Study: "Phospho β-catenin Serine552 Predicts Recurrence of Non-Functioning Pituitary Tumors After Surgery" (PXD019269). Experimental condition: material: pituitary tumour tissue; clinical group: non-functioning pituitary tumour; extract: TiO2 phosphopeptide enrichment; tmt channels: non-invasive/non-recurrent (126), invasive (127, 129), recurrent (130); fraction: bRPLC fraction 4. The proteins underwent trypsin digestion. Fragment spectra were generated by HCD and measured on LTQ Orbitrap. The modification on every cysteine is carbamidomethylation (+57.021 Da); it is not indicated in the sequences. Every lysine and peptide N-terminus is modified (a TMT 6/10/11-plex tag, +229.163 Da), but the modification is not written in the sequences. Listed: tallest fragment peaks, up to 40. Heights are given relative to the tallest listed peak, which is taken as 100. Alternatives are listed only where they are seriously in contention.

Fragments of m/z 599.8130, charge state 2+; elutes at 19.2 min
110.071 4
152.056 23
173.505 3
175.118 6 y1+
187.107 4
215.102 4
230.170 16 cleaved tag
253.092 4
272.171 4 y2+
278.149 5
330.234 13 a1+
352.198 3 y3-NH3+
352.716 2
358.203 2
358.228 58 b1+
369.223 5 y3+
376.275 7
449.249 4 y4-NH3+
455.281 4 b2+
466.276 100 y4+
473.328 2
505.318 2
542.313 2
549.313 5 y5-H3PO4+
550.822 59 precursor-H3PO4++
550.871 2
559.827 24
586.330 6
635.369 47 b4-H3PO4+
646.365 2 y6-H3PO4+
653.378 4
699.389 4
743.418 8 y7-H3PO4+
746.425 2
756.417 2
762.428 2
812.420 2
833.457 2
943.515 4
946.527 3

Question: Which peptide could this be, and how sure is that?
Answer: QPPT[Phospho]PPPR
Match confidence: 99%